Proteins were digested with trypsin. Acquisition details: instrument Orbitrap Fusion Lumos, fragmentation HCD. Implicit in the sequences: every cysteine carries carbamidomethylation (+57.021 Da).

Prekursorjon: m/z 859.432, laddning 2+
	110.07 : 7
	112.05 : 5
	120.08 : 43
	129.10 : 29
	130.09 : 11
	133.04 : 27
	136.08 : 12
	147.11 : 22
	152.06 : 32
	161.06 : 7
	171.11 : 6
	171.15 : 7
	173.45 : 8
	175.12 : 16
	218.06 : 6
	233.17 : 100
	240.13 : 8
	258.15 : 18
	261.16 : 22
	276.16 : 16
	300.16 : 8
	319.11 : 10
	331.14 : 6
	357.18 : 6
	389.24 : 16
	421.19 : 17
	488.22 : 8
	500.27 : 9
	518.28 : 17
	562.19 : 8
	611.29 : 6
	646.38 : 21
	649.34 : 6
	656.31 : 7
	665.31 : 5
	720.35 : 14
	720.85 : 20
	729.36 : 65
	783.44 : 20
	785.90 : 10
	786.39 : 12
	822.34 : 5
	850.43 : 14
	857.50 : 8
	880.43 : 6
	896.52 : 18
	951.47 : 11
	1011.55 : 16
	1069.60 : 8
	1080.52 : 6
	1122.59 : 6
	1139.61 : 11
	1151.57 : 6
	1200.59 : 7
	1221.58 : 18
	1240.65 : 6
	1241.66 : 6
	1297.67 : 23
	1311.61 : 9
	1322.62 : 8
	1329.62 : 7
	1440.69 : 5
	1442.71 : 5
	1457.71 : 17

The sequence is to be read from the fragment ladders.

The precursor, m/z 859.432 with charge state 2+, has neutral mass 1716.849 Da.

From the C-terminus, the y series, with water plus one proton (19.018) as its origin:
y1 147.11: +128.09 = K
y2 276.16: +129.05 = E
y3 389.24: +113.08 = L/I
y4 518.28: +129.04 = E
y5 646.38: +128.10 = K
y6 783.44: +137.06 = H
y7 896.52: +113.08 = L/I
y8 1011.55: +115.03 = D
y9 1139.61: +128.06 = Q
y10 1240.65: +101.04 = T
y11 1297.67: +57.02 = G
y12 1457.71: +160.04 = C(+57.02)
Beyond the last y ion, up to the whole peptide (MH+): 260.15 = tentatively F + L/I, order unknown

b ions in order from the N-terminus, measured from a proton (1.007):
b2 261.16: +260.15 = tentatively F + L/I, order unknown
b3 421.19: +160.03 = C(+57.02)
b? 822.34: +401.15 = an unread stretch
b? 1200.59: +378.25 = an unread stretch
b? 1329.62: +129.03 = E
b? 1442.71: +113.09 = L/I
End of the b ladder to MH+ - H2O: 257.14 = tentatively A + W, or E + K, or R + T, order unknown

Reading, N- to C-terminus: <gap 260.15>CGTQDLHKELEK (unresolved stretches are given as masses). Leu and Ile weigh the same, so both are written L.

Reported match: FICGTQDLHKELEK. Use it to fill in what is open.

260.15: FI, 260.152 by calculation
Total: 1716.851 Da calculated, 1716.849 Da from the precursor.

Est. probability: 0.99
What each peak is:
| m/z | ion |
|---|---|
| 110.07 | immonium H |
| 120.08 | immonium F |
| 129.10 | y1-H2O |
| 130.09 | y1-NH3 |
| 133.04 | immonium C(cam) |
| 147.11 | y1 |
| 218.06 | internal CG |
| 233.17 | a2 |
| 258.15 | y2-H2O |
| 261.16 | b2 |
| 276.16 | y2 |
| 319.11 | internal CGT |
| 331.14 | internal ICG |
| 357.18 | internal QDL |
| 389.24 | y3 |
| 421.19 | b3 |
| 500.27 | y4-H2O |
| 518.28 | y4 |
| 646.38 | y5 |
| 649.34 | y11²⁺ |
| 665.31 | b11²⁺ |
| 720.35 | y12-H2O²⁺ |
| 720.85 | y12-NH3²⁺ |
| 729.36 | y12²⁺ |
| 783.44 | y6 |
| 785.90 | y13²⁺ |
| 822.34 | b7 |
| 850.43 | parent-H2O²⁺ |
| 896.52 | y7 |
| 1011.55 | y8 |
| 1122.59 | y9-NH3 |
| 1139.61 | y9 |
| 1200.59 | b10 |
| 1240.65 | y10 |
| 1241.66 | y10 iso1 |
| 1297.67 | y11 |
| 1311.61 | b11-H2O |
| 1329.62 | b11 |
| 1440.69 | y12-NH3 |
| 1442.71 | b12 |
| 1457.71 | y12 |